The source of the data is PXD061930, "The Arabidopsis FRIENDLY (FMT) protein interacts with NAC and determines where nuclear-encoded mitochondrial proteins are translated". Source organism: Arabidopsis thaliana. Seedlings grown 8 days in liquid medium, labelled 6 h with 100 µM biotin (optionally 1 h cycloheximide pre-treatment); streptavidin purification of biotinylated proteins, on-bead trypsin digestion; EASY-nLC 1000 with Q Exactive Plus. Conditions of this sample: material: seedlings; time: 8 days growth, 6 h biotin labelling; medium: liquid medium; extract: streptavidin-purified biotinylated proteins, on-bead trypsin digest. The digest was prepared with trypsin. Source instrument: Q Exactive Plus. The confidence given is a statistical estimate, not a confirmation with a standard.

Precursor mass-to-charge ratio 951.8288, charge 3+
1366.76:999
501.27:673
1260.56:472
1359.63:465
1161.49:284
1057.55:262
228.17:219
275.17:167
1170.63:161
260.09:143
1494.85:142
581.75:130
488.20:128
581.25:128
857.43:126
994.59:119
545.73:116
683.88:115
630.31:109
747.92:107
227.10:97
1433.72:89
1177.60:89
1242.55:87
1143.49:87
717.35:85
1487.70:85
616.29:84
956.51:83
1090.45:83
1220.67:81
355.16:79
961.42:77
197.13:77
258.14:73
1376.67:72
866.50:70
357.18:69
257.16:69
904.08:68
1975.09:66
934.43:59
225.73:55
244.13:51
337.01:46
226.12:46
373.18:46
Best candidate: SGDLDKTDEEAVVKPVLTVNIEPEQK
ID confidence: 0.99
Molecular formula: C123H205N31O46 | Monoisotopic mass: 2852.4655 Da | Precursor mass error: -0.3 ppm | Intensity explained: 88% | Cleavages seen: 18 of 25 | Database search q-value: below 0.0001 | Order not fixed by the main ion series: S1-D3, D8-E9, P15-V16, N20-I21, P23-E24, Q25-K26
Matched peaks:
internal PV: 197.13
internal EP: 227.10
internal VK: 228.17
internal DK: 244.13
y2-H2O: 257.16
y2-NH3: 258.14
b3: 260.09
y2: 275.17
b4-H2O: 355.16
internal NIE: 357.18
b4: 373.18
b5: 488.20
y4: 501.27
b10^2+: 545.73
b11^2+: 581.25
b11^2+ iso1: 581.75
b6: 616.29
y5: 630.31
y12^2+: 683.88
b7: 717.35
y13^2+: 747.92
y7: 857.43
y8: 956.51
b9: 961.42
y9: 1057.55
b10: 1090.45
b11-H2O: 1143.49
b11: 1161.49
y10: 1170.63
b12-H2O: 1242.55
b12: 1260.56
b13: 1359.63
y12: 1366.76
b14: 1487.70
y13: 1494.85